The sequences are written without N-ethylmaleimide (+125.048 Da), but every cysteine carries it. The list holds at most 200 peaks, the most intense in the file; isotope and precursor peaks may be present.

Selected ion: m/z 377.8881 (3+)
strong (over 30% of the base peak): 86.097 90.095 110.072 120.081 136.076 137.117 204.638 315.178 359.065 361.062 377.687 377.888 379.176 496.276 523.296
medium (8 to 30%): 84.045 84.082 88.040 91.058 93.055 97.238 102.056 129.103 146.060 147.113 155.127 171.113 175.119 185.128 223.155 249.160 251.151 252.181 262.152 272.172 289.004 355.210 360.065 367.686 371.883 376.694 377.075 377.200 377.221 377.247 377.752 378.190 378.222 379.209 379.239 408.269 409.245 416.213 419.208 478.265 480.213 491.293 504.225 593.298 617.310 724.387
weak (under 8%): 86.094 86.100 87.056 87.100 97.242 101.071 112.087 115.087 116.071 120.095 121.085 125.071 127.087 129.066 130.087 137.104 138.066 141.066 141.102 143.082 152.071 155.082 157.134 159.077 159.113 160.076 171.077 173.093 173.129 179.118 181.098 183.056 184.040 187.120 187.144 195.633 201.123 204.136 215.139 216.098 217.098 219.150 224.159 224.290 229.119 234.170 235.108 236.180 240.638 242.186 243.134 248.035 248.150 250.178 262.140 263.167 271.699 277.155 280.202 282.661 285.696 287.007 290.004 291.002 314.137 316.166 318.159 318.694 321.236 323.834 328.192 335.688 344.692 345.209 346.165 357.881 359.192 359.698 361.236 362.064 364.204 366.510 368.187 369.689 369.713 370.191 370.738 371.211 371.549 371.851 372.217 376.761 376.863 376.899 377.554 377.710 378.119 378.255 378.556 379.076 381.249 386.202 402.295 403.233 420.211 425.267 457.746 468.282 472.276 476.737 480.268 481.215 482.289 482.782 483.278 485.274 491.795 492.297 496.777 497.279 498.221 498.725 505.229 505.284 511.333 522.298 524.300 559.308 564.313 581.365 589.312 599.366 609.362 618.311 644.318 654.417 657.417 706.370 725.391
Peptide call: R(+10)LESLDSK(+8)R(+10) 0.99
Formula: C27[13C]18H82N6[15N]10O16
Calculated monoisotopic mass: 1130.6402 Da
Bond coverage: 8 of 8
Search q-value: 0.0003
Neutral mass: 1130.642 Da
Stretches of unproven order: none
Identified fragments:
m/z 185.128: y1
m/z 321.236: y2
m/z 408.269: y3
m/z 204.638: y3++
m/z 523.296: y4
m/z 262.152: y4++
m/z 318.694: y5++
m/z 483.278: y8++
m/z 280.202: b2
m/z 409.245: b3
m/z 496.276: b4
m/z 609.362: b5
m/z 724.387: b6
m/z 195.633: y3-H2O++
m/z 505.284: y4-H2O
m/z 478.265: b4-H2O
m/z 706.370: b6-H2O
m/z 381.249: a3
m/z 468.282: a4
m/z 581.365: a5
m/z 371.883: parent-H2O+++
m/z 377.888: parent+++
m/z 84.045: immonium E-H2O
m/z 86.097: immonium L/I
m/z 88.040: immonium D
m/z 102.056: immonium E
m/z 87.100: immonium L/I isotope
m/z 372.217: parent-H2O+++ isotope
m/z 378.222: parent+++ isotope
m/z 378.556: parent+++ 2nd isotope
m/z 497.279: b4 isotope
m/z 524.300: y4 isotope
m/z 725.391: b6 isotope

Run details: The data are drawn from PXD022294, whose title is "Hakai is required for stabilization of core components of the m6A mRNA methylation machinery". The origin of the sample is Drosophila melanogaster. Conditions of this sample: strain: S2R+; material: cells; silac mix: Hakai knockdown (heavy) vs lacZ control knockdown (light), forward. The digesting enzyme was trypsin. Fragment spectra were generated by HCD and measured on Q Exactive Plus.